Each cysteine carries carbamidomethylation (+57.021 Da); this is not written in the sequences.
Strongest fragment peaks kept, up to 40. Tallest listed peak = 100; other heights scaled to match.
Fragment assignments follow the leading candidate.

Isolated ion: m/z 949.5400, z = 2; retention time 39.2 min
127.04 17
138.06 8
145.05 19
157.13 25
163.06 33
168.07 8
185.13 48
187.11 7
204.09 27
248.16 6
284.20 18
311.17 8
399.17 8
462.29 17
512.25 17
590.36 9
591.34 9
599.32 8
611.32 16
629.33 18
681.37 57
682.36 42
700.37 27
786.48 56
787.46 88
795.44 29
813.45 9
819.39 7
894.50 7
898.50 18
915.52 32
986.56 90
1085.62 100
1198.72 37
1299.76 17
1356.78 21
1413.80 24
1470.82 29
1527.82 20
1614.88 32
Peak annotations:
y2 +TK	248.16
y4 +TL	462.29
y5 +Q[Deamidated]	591.34
y7 +PV	787.46
y8 +Q	915.52
y9 +A	986.56
y10 +V	1085.62
y11 +I	1198.72
y12 +T	1299.76
y13 +G	1356.78
y14 +G	1413.80
y15 +G	1470.82
y16 +G	1527.82
y17 +S	1614.88
b2 +AI	185.13
b3 +V	284.20
b8	599.32
b9 +T	700.37
b10 +I	813.45
y8-NH3	898.50
b9-H2O	682.36
b10-H2O	795.44
b11-H2O	894.50
a2	157.13
internal VS	187.11
Match: AIVSGGGGTIVAQPVQ[Deamidated]TLTK - strong, 90%; alternatively AIVSGGGGTIVAQ[Deamidated]PVQTLTK - very weak, 5%
Mods: deamidation on Q16
Molecular formula: C83H144N22O28
Precursor mass error: +7.1 ppm
Matched intensity: 71%
Protein match: YEATS domain-containing protein 2 (YEATS2, Q9ULM3)
Position in protein: 700-719
Taxon: Homo sapiens
Precursor neutral mass: 1897.065 Da

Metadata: Sample organism: Homo sapiens. Proteins were digested with trypsin. Fragmentation | HCD.